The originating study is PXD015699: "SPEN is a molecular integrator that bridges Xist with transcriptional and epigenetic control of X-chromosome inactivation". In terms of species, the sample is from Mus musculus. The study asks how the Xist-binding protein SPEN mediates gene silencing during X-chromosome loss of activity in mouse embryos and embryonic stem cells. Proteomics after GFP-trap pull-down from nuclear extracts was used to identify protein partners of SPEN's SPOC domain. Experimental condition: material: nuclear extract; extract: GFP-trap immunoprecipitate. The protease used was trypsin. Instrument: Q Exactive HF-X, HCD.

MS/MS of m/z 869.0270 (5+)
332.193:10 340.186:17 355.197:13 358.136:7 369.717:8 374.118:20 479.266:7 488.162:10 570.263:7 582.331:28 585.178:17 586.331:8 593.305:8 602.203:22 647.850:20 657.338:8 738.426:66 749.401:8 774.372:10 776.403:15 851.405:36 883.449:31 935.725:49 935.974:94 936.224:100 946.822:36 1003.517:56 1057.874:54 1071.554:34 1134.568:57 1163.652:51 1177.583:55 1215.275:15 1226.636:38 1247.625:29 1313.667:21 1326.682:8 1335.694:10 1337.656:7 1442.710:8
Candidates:
1) DEENNPLETEYGLSVYKDHQTITIQEMPEKAPAGQLPR | 60%
Neutral mass: 4340.099 Da
Marked peaks: 340.186 = internal-PLE, 355.197 = internal-PEK, 358.136 = internal-ENN, 369.717 = y_7^2, 374.118 = b_3, 488.162 = b_4, 582.331 = y_11^2, 585.178 = b_5-17, 602.203 = b_5, 647.850 = y_12^2, 738.426 = y_7, 776.403 = y_14^2, 1163.652 = y_11